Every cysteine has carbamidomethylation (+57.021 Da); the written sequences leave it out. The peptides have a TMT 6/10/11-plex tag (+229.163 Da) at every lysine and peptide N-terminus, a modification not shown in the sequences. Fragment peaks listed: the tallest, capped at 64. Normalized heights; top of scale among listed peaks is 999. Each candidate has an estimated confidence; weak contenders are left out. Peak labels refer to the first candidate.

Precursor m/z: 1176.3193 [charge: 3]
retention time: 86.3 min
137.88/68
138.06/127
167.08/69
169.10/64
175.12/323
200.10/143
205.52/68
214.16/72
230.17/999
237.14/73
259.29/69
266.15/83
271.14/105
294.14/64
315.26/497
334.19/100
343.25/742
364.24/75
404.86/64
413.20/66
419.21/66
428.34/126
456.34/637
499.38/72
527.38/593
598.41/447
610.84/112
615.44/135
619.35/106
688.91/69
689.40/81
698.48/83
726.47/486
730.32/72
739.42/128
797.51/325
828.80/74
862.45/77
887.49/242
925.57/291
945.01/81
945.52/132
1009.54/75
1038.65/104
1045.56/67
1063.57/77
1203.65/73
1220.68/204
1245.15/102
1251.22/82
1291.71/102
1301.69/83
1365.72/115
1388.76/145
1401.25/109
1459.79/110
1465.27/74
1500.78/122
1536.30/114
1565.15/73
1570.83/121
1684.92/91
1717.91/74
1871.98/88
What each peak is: 175.12 y1 +R, 689.40 y6, 887.49 y8 +PT, 619.35 y11²⁺ +PPR, 945.01 y18²⁺, 1009.54 y19²⁺ +Q(deam), 1245.15 y25²⁺, 1301.69 y26²⁺ +L, 1365.72 y27²⁺ +Q, 1465.27 y29²⁺ +QA, 1500.78 y30²⁺ +A, 1536.30 y31²⁺ +A, 343.25 b1 +I, 456.34 b2 +L, 527.38 b3 +A, 598.41 b4 +A, 726.47 b5 +Q, 797.51 b6 +A, 925.57 b7 +Q, 1038.65 b8 +L, 1220.68 y11-NH3, 610.84 y11-NH3²⁺, 1291.71 y12-NH3, 1388.76 y13-NH3, 1459.79 y14-NH3, 1871.98 y18-NH3, 315.26 a1, 428.34 a2, 499.38 a3, 698.48 a5, 169.10 AP internal, 200.10 AQ internal, 266.15 PAP internal, 271.14 AAQ internal, 413.20 Q(deam)PSV internal, 230.17 whole tag, 945.52 y18²⁺ M+1
Hits:
1) ILAAQAQLSAQGGAQ(deam)PSVEAPAPPRPTATQLTR | 25%
2) ILAAQAQLSAQ(deam)GGAQPSVEAPAPPRPTATQLTR | 10%
Too few site-determining ions to place the modification firmly.
Precursor neutral mass: 3525.936 Da

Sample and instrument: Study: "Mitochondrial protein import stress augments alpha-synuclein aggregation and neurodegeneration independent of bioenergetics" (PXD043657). The analysed material came from Mus musculus. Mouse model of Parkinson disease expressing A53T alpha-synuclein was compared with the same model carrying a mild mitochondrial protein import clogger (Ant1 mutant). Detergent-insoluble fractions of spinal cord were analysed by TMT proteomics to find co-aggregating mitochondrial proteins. Conditions of this sample: material: spinal cord, Triton X-100 insoluble fraction; extract: 0.5% Triton X-100 insoluble fraction. Proteolysis: trypsin. Measured on Orbitrap Fusion Lumos.